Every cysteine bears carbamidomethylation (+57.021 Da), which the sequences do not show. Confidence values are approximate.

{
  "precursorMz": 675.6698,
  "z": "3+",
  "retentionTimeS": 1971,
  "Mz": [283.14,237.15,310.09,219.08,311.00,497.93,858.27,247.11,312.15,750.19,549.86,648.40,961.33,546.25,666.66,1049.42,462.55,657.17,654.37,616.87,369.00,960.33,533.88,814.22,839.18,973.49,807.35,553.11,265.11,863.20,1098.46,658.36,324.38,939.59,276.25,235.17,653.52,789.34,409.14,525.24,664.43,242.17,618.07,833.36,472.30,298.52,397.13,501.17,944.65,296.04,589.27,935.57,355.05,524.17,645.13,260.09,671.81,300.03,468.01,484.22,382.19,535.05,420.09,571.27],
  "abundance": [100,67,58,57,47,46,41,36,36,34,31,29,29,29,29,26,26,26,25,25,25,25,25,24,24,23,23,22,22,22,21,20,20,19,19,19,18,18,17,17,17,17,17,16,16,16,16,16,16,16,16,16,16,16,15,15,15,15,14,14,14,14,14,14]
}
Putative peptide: M[Oxidation]YTGTILMHQTSVHVYK - 99%
Mods: oxidation on M1; Molecular formula: C90H141N23O26S2; Monoisotopic mass: 2023.9860 Da; Share of listed intensity explained: 26%; Backbone bonds with an ion: 10 of 16; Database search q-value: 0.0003; Species: Bacillus subtilis; Residues whose order the peaks leave open: Y2-T3, G4-I6, L7-M8, T11-S12, Y16-K17
What each peak is:
  283.14 a2
  310.09 y2
  409.14 y3
  546.25 y4
  549.86 y9^2
  645.13 y5
  671.81 y11^2
  807.35 y14^2
  833.36 y7
  858.27 b15^2 or y15^2
  939.59 y16^2
  961.33 y8
  1098.46 y9

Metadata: The sample under study is from Bacillus subtilis subsp. subtilis NCIB 3610 = ATCC 6051 = DSM 10. Experimental condition: strain: NCIB 3610; material: pellicle biofilm cells; time: 28 h. The proteins underwent trypsin digestion. Which fragmentation method? HCD. Fragments were measured at unit resolution, so match them within 0.5 m/z.